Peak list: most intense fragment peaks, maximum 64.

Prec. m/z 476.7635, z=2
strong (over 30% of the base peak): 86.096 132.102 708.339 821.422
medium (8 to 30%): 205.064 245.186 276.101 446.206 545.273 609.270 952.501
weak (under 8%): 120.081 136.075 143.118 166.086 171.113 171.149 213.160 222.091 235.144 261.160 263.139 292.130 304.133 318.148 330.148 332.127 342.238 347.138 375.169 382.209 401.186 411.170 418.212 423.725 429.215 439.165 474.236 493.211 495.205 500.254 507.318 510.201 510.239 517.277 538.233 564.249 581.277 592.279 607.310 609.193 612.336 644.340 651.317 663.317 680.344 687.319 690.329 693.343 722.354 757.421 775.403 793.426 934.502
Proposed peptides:
1. AVM(+15.99)GAYVLL (firm)
Modifications: oxidation on M3 | Elemental formula: C44H73N9O12S | Error: +2.6 ppm | Explained intensity: 84% | Bonds covered: 7 of 8 | Protein: Signal peptidase complex catalytic subunit SEC11C (SEC11C, Q9BY50) | Protein positions: 180-188 | Protein's organism: Homo sapiens | Observed mass: 951.512 Da | Residues whose order the peaks leave open: A1-V2
Peaks accounted for: 132.102 -> y_1+; 245.186 -> y_2+; 507.318 -> y_4+; 171.113 -> b_2+; 318.148 -> b_3+; 375.169 -> b_4+; 446.206 -> b_5+; 609.270 -> b_6+; 708.339 -> b_7+; 821.422 -> b_8+; 382.209 -> b_5-CH4SO+; 545.273 -> b_6-CH4SO+; 644.340 -> b_7-CH4SO+; 690.329 -> b_7-H2O+; 757.421 -> b_8-CH4SO+; 143.118 -> a_2+; 418.212 -> a_5+; 581.277 -> a_6+; 680.344 -> a_7+; 793.426 -> a_8+; 205.064 -> int M(+15.99)G; 213.160 -> int VL; 235.144 -> int YV-CO; 263.139 -> int YV; 276.101 -> int M(+15.99)GA; 292.130 -> int GAY; 304.133 -> int VM(+15.99)G; 439.165 -> int M(+15.99)GAY; 86.096 -> imm(L/I); 136.075 -> imm(Y)

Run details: Source organism: Homo sapiens. Conditions of this sample: run type: fraction series; strain: SK-N-MC expressing HLA-A*02:01; material: cells; health: Ewing sarcoma; treatment: untreated; extract: HLA class I peptides (bb7.2 immunoprecipitation); fraction: 4. Take into account that no protease digestion was applied to these peptides. The instrument in this experiment was Orbitrap Fusion.